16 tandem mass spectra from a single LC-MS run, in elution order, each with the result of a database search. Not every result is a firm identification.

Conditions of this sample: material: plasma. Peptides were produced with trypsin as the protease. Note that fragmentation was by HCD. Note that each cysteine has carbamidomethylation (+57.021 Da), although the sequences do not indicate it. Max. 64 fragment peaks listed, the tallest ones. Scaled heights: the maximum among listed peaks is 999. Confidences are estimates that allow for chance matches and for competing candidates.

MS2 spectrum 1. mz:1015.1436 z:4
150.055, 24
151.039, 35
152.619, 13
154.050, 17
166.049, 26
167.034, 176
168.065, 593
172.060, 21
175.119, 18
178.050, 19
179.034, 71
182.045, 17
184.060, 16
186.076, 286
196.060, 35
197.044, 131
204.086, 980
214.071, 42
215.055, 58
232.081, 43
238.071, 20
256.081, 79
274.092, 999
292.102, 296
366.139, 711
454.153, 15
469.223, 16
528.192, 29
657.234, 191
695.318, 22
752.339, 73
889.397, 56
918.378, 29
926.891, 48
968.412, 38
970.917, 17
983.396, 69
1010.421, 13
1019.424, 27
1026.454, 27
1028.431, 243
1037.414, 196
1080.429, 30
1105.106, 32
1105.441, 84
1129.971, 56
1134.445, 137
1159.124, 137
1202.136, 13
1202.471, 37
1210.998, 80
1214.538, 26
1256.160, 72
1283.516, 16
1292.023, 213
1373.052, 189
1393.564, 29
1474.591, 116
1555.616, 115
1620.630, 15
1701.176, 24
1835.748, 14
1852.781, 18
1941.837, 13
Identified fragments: none made
Peptide call: no reliable match
Neutral mass: 4056.545 Da

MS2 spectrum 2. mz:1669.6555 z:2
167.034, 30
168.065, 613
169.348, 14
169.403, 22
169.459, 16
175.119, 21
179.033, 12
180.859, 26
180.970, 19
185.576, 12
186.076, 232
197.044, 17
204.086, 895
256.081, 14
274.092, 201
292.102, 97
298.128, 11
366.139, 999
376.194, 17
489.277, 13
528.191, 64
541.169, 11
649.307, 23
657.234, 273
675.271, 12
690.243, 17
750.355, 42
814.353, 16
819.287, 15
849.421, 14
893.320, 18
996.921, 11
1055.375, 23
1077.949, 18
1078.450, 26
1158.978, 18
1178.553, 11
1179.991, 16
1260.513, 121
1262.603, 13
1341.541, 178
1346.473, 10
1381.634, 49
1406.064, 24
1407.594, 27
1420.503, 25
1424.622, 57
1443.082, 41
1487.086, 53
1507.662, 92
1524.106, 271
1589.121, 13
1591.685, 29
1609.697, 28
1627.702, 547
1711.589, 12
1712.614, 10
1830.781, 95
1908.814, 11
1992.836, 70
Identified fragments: y1 +R (175.12); y3 +NS (376.19); y4 +I (489.28); y5 +C (649.31); y6 +T (750.36); y7 +V (849.42); y11 (1178.55); b7 (675.27); HexNAc-2H2O oxonium (168.07); HexNAc-H2O oxonium (186.08); HexNAc oxonium (204.09); NeuAc-H2O oxonium (274.09); NeuAc oxonium (292.10); HexHexNAc oxonium (366.14); Hex2HexNAc oxonium (528.19); HexHexNAcNeuAc oxonium (657.23); Y1²⁺ (814.35); Y3²⁺ (996.92); Y4²⁺ (1077.95); Y5²⁺ (1158.98); Y0 (1424.62); Y1 (1627.70); Y2 (1830.78); Y3 (1992.84); Y4²⁺+i (1078.45)
Peptide call: MDGASN[+1913.6770]VTCINSR (fairly high)
PTMs: an N-glycan of composition HexNAc4Hex5NeuAc1 on N6 | Error: +0.3 ppm | Neutral mass: 3337.296 Da

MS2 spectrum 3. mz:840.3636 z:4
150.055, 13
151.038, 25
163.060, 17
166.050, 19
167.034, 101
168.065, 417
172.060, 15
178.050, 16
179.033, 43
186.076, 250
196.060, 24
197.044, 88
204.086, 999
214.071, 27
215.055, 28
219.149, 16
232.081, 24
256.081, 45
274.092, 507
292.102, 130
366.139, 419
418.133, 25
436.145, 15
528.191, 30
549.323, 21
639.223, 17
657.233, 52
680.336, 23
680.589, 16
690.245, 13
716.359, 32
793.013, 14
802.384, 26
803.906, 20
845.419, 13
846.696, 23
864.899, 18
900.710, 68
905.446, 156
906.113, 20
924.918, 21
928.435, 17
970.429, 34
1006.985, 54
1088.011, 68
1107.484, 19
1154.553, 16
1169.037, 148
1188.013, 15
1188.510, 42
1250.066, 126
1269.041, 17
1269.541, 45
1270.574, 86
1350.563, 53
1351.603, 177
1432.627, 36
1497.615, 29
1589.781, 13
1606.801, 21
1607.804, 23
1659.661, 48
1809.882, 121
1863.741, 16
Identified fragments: none made
Peptide call: no peptide assigned
Neutral mass: 3357.425 Da

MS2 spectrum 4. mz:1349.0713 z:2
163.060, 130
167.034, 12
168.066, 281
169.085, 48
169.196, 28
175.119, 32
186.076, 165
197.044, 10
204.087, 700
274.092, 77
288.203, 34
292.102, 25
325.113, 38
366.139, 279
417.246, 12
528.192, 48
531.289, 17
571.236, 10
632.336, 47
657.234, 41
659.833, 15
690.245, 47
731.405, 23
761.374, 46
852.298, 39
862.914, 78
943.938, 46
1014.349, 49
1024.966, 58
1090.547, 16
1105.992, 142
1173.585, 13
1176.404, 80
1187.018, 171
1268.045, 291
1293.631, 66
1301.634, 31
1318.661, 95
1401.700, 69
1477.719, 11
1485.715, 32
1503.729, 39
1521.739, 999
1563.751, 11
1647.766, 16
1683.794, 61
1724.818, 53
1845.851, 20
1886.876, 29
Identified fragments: y1 +R (175.12); y2 +L (288.20); y3 +E (417.25); y4 +N (531.29); y5 +T (632.34); y6 +V (731.41); y10 (1090.55); b6-NH3 (571.24); HexNAc-2H2O oxonium (168.07); HexNAc-H2O oxonium (186.08); HexNAc oxonium (204.09); HexHexNAc oxonium (366.14); Hex2HexNAc oxonium (528.19); Y0²⁺ (659.83); Y1²⁺ (761.37); Y2²⁺ (862.91); Y3²⁺ (943.94); Y4²⁺ (1024.97); Y5²⁺ (1105.99); Y0 (1318.66); Y1 (1521.74); Y2 (1724.82); Y3 (1886.88)
Peptide call: IDSTGNVTNELR plus an N-glycan near 1378 Da; its composition is open (fairly high)
Neutral mass: 2696.128 Da

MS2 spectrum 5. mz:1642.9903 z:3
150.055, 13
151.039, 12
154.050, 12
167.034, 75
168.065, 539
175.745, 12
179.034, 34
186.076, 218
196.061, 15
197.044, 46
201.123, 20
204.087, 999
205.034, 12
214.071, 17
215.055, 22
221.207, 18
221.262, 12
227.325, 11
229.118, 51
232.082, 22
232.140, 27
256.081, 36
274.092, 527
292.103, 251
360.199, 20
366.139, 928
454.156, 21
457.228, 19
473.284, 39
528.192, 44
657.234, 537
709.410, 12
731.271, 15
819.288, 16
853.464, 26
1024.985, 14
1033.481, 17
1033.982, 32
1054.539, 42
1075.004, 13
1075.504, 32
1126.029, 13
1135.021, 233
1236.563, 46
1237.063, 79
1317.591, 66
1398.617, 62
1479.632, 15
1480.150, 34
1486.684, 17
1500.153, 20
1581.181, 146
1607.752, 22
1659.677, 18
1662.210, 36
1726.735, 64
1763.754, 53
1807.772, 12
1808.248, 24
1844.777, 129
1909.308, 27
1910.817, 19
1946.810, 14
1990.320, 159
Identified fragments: y2 +GR (232.14); y3 +Q (360.20); y4 +L (473.28); y6 +HV (709.41); y8 +GS (853.46); y10 +SN (1054.54); b2 +DI (229.12); b4 +VE (457.23); a2 (201.12); HexNAc-2H2O oxonium (168.07); HexNAc-H2O oxonium (186.08); HexNAc oxonium (204.09); NeuAc-H2O oxonium (274.09); NeuAc oxonium (292.10); HexHexNAc oxonium (366.14); Hex2HexNAc oxonium (528.19); HexHexNAcNeuAc oxonium (657.23); Y0²⁺ (1033.48); Y1²⁺ (1135.02); Y2²⁺ (1236.56); Y3²⁺ (1317.59); Y4²⁺ (1398.62); Y5²⁺ (1479.63); Y0²⁺+i (1033.98); Y2²⁺+i (1237.06)
Peptide call: DIVEYYNDSNGSHVLQGR + an N-glycan of composition HexNAc5Hex6NeuAc3 (+2861.000 Da) (site open) (fairly high)
Neutral mass: 4925.949 Da

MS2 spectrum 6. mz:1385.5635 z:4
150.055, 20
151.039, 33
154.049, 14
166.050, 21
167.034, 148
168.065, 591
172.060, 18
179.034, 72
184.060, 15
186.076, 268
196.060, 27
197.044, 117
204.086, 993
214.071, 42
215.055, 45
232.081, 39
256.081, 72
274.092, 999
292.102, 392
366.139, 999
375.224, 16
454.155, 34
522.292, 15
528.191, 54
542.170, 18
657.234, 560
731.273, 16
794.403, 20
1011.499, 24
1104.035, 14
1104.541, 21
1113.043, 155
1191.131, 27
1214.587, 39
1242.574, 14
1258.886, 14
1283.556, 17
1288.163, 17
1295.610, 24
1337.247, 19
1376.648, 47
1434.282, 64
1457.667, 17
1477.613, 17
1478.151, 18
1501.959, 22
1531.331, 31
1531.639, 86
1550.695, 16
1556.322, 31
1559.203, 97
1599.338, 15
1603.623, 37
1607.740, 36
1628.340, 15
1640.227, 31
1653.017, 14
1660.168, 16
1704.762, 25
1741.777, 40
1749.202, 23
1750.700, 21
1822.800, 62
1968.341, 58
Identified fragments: none made
Peptide call: no confident match
Neutral mass: 5538.225 Da

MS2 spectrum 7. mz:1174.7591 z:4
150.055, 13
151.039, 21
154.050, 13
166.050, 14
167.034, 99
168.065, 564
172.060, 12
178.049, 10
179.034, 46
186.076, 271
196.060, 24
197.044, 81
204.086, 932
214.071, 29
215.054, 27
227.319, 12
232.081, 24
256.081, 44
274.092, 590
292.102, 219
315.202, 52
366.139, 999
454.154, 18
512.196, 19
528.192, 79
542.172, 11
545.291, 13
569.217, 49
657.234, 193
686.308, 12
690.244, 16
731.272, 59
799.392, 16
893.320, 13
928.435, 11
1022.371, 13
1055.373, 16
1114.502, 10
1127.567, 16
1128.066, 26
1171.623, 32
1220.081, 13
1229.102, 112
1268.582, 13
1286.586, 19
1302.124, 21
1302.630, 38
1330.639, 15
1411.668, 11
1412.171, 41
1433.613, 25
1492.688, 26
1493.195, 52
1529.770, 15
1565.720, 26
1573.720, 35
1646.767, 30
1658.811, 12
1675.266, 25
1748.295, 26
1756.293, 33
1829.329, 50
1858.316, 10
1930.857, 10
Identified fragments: y3 +PAK (315.20); y5 +TE (545.29); b7 (686.31); b8 +I (799.39); b9 +E (928.44); b11 +GE (1114.50); b13 +AT (1286.59); b13-H2O (1268.58); HexNAc-2H2O oxonium (168.07); HexNAc-H2O oxonium (186.08); HexNAc oxonium (204.09); HexHexNAc oxonium (366.14); HexHexNAcFuc oxonium (512.20); Hex2HexNAc oxonium (528.19); Y0²⁺ (1127.57); Y1²⁺ (1229.10); Y1+Fuc²⁺ (1302.12); Y2²⁺ (1330.64); Y3²⁺ (1411.67); Y4²⁺ (1492.69); Y5²⁺ (1573.72); Y0²⁺+i (1128.07); Y1+Fuc²⁺+i (1302.63); Y4²⁺+i (1493.20)
Peptide call: ADGTVNQIEGEATPVNLTEPAK with an N-glycan of about 2442 Da, composition not settled (fairly high)
Neutral mass: 4695.007 Da

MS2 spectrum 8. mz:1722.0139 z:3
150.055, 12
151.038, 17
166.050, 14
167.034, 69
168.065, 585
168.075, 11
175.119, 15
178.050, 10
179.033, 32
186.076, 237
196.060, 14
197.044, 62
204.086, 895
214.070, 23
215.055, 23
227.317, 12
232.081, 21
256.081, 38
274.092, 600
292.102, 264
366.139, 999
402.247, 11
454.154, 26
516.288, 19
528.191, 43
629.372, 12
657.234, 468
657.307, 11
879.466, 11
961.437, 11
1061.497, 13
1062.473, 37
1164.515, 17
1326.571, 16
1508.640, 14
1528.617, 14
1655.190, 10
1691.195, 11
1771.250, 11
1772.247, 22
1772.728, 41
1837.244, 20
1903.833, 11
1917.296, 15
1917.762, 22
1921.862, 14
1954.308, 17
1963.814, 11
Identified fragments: none made
Peptide call: no reliable match
Neutral mass: 5163.020 Da

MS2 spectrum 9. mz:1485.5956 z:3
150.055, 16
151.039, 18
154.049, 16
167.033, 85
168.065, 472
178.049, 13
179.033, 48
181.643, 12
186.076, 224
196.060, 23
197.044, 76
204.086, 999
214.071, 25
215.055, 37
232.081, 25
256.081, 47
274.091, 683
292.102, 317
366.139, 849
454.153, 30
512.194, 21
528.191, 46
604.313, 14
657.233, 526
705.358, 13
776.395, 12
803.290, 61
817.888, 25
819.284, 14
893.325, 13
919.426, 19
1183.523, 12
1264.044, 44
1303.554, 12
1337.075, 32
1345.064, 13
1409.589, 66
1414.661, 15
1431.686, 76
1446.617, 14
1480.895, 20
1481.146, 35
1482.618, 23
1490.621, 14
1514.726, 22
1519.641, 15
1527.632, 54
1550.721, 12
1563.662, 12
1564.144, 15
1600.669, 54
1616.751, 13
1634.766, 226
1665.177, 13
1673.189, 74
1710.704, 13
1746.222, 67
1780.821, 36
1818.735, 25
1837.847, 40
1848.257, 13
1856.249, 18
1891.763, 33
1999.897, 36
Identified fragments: y4 (604.31); y5 +T (705.36); y6 +A (776.40); HexNAc-2H2O oxonium (168.07); HexNAc-H2O oxonium (186.08); HexNAc oxonium (204.09); NeuAc-H2O oxonium (274.09); NeuAc oxonium (292.10); HexHexNAc oxonium (366.14); Hex2HexNAc oxonium (528.19); HexHexNAcNeuAc oxonium (657.23); Y1²⁺ (817.89); Y2²⁺ (919.43); Y0 (1431.69); Y1 (1634.77); Y2 (1837.85); Y3 (1999.90)
Peptide call: LNAENNATFYFK with an N-glycan of about 3023 Da, composition not settled (fairly high)
Neutral mass: 4453.765 Da

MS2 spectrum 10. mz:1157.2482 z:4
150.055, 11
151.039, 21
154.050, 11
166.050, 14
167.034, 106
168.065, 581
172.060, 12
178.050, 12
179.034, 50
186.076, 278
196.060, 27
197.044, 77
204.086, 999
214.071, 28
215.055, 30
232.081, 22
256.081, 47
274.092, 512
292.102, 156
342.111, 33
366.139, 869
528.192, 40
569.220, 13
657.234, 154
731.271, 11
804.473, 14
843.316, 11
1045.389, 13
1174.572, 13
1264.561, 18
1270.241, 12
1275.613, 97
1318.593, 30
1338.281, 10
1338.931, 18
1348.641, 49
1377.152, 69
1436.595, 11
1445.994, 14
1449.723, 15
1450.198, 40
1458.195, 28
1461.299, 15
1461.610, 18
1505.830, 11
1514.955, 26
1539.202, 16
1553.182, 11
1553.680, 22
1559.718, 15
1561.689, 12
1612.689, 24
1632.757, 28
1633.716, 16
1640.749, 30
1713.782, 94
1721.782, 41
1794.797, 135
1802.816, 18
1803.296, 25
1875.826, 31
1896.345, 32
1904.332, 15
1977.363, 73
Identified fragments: none made
Peptide call: no reliable match
Neutral mass: 4624.964 Da

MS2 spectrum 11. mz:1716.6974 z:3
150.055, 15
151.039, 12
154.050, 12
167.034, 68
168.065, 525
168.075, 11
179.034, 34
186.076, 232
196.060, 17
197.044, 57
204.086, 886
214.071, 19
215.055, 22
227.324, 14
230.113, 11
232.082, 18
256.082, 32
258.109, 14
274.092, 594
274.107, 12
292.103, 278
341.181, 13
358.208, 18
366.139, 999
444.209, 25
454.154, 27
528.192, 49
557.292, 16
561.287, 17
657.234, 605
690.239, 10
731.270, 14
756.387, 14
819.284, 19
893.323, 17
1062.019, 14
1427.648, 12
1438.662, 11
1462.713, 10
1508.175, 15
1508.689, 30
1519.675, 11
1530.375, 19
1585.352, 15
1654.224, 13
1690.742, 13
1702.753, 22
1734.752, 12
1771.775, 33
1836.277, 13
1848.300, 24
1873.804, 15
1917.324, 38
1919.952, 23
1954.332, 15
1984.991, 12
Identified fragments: y3 +PNK (358.21); b4 (444.21); b5 +I (557.29); b7 +QA (756.39); y3-NH3 (341.18); HexNAc-2H2O oxonium (168.07); HexNAc-H2O oxonium (186.08); HexNAc oxonium (204.09); NeuAc-H2O oxonium (274.09); NeuAc oxonium (292.10); HexHexNAc oxonium (366.14); Hex2HexNAc oxonium (528.19); HexHexNAcNeuAc oxonium (657.23); Y1²⁺ (1062.02); Y0 (1919.95); int QE-CO (230.11); int QE (258.11)
Peptide call: SVQEIQATFFYFTPN[+3226.1323]K isolated at M+2 (fairly high)
PTMs: an N-glycan of composition HexNAc6Hex7NeuAc3 on N15 | Neutral mass: 5147.070 Da (M+2 peak)

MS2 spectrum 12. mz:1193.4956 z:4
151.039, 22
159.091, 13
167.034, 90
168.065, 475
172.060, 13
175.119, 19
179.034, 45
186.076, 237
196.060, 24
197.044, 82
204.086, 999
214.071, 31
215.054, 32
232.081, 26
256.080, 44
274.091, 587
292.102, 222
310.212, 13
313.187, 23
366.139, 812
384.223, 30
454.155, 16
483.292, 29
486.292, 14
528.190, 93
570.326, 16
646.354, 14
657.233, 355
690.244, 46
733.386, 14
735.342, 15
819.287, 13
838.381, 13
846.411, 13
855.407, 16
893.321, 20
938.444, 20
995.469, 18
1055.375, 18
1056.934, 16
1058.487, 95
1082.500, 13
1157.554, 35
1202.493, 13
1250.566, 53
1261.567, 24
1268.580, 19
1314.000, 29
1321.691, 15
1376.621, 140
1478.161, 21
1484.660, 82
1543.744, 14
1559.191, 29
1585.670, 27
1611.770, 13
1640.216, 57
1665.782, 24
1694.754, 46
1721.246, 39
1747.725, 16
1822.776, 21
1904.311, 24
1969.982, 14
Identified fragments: y1 +R (175.12); y7 (855.41); b3 +ALQ (313.19); b4 +A (384.22); b5 +V (483.29); b6 +Y (646.35); b7 +S (733.39); b9 +MM (995.47); b10 +S (1082.50); b11 +W (1268.58); b15 (1694.75); y7-NH3 (838.38); b8-H2O (846.41); b11-H2O (1250.57); HexNAc-2H2O oxonium (168.07); HexNAc-H2O oxonium (186.08); HexNAc oxonium (204.09); NeuAc-H2O oxonium (274.09); NeuAc oxonium (292.10); HexHexNAc oxonium (366.14); Hex2HexNAc oxonium (528.19); HexHexNAcNeuAc oxonium (657.23); Y1²⁺ (1376.62); Y2²⁺ (1478.16); Y3²⁺ (1559.19); Y4²⁺ (1640.22); Y5²⁺ (1721.25); immonium W (159.09)
Peptide call: ALQAVYSMMSWPDDVPPEGWNR plus an N-glycan near 2222 Da; its composition is open (fairly high)
Neutral mass: 4769.953 Da

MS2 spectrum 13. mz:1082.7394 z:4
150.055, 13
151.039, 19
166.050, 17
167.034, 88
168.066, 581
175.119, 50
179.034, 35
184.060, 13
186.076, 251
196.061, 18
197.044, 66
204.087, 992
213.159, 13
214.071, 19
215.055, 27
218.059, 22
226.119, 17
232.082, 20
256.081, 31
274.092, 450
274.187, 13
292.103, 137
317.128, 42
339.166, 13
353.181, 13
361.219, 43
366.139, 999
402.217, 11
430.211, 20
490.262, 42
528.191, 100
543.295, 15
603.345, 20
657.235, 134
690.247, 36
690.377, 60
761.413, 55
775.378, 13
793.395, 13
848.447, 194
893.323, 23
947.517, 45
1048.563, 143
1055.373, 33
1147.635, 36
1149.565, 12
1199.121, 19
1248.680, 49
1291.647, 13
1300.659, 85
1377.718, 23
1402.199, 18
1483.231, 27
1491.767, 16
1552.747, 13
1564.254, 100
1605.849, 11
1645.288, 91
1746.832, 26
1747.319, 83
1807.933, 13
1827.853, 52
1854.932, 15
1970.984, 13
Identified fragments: y1 +R (175.12); y2 +V (274.19); y3 +S (361.22); y4 +E (490.26); y5 +L (603.35); y6 +S (690.38); y7 +A (761.41); y8 +S (848.45); y9 +V (947.52); y10 +T (1048.56); y11 +V (1147.64); y12 +T (1248.68); y13 +E (1377.72); y14 +N (1491.77); y17 +SYL (1854.93); b2 +GC (218.06); b3 +V (317.13); b4 +L (430.21); b5 +L (543.30); b7 +SY (793.40); b10 +LNE (1149.57); b7-H2O (775.38); a4 (402.22); HexNAc-2H2O oxonium (168.07); HexNAc-H2O oxonium (186.08); HexNAc oxonium (204.09); HexHexNAc oxonium (366.14); Hex2HexNAc oxonium (528.19); Y0²⁺ (1199.12); Y1²⁺ (1300.66); Y2²⁺ (1402.20); Y3²⁺ (1483.23); Y4²⁺ (1564.25); Y5²⁺ (1645.29); int VL (213.16)
Peptide call: GCVLLSYLNETVTVSASLESVR, glycosylated (about 1931 Da of glycan, composition uncertain) (fairly high)
Neutral mass: 4326.928 Da

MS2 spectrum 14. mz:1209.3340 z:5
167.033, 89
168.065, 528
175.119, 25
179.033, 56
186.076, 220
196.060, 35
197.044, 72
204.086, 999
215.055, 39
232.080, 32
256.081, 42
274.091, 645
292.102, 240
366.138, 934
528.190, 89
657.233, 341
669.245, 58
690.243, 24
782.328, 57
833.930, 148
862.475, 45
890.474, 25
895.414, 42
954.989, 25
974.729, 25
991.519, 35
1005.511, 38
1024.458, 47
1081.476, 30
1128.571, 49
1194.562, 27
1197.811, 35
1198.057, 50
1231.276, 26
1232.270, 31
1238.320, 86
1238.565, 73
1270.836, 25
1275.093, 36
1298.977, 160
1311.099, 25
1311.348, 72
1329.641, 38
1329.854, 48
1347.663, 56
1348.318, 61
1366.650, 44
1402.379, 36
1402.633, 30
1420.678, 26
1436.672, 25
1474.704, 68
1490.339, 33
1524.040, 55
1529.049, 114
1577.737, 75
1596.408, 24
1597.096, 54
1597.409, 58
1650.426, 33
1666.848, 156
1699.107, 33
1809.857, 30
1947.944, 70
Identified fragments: y1 +R (175.12); y7 (862.48); y8 +E (991.52); y9 +H (1128.57); y14 (1666.85); y14²⁺ (833.93); y15²⁺ +I (890.47); y16²⁺ +E (954.99); y17²⁺ +T (1005.51); b6 (669.25); b7 +I (782.33); b8 +L (895.41); b9 +E (1024.46); b10 +G (1081.48); b11 +L (1194.56); HexNAc-2H2O oxonium (168.07); HexNAc-H2O oxonium (186.08); HexNAc oxonium (204.09); NeuAc-H2O oxonium (274.09); NeuAc oxonium (292.10); HexHexNAc oxonium (366.14); Hex2HexNAc oxonium (528.19); HexHexNAcNeuAc oxonium (657.23); Y0³⁺ (1231.28); Y1³⁺ (1298.98); Y1+Fuc³⁺ (1347.66); Y2³⁺ (1366.65); Y3³⁺ (1420.68); Y4³⁺ (1474.70); Y1²⁺ (1947.94)
Peptide call: ADTHDEILEGLNFN[+2350.8304]LTEIPEAQIHEGFQELLR (fairly high)
PTMs: an N-glycan of composition HexNAc4Hex5Fuc1NeuAc2 on N14 | Error: -2.2 ppm | Neutral mass: 6041.634 Da

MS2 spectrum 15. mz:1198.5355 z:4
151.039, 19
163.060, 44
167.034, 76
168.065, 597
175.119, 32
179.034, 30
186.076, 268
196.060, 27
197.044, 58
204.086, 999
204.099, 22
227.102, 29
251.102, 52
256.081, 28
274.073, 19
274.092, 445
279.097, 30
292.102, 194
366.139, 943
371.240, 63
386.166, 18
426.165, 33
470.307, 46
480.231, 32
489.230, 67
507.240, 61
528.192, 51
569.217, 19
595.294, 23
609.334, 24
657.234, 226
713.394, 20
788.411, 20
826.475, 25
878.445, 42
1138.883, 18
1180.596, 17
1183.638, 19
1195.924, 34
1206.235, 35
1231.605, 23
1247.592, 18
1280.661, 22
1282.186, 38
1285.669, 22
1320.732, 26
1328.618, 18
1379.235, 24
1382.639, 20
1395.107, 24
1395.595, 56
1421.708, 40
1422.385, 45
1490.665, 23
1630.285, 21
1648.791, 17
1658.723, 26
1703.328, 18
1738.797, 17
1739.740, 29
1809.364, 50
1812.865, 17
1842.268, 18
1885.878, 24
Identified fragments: none made
Peptide call: unknown
Neutral mass: 4790.113 Da

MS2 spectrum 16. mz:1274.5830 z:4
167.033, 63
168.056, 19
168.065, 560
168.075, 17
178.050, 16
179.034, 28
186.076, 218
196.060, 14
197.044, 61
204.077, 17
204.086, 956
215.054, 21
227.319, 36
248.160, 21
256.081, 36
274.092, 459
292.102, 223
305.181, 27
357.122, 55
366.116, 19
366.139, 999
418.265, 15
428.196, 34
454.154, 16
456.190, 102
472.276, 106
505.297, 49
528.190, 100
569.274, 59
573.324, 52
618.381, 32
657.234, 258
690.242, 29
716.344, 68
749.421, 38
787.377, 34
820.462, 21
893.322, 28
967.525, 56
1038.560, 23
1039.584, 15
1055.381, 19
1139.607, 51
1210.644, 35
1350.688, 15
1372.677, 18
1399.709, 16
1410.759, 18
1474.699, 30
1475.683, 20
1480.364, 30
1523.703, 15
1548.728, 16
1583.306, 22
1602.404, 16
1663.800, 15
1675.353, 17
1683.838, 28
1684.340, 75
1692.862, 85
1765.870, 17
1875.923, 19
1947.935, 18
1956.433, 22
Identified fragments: y2 +TK (248.16); y3 +G (305.18); y4 +L (418.27); y5 +S (505.30); y6 +L (618.38); y7 +M (749.42); y8 +A (820.46); y9 +F (967.53); y10 +A (1038.56); y11 +T (1139.61); y12 +A (1210.64); y14 +SI (1410.76); HexNAc-2H2O oxonium (168.07); HexNAc-H2O oxonium (186.08); HexNAc oxonium (204.09); NeuAc-H2O oxonium (274.09); NeuAc oxonium (292.10); HexHexNAc oxonium (366.14); Hex2HexNAc oxonium (528.19); HexHexNAcNeuAc oxonium (657.23); Y1²⁺ (1692.86); Y4²⁺ (1956.43)
Peptide call: QLAHQSNSTNIFFSPVSIATAFAMLSLGTK carrying about 1914 Da of N-glycan of unsettled composition (fairly high)
Neutral mass: 5094.303 Da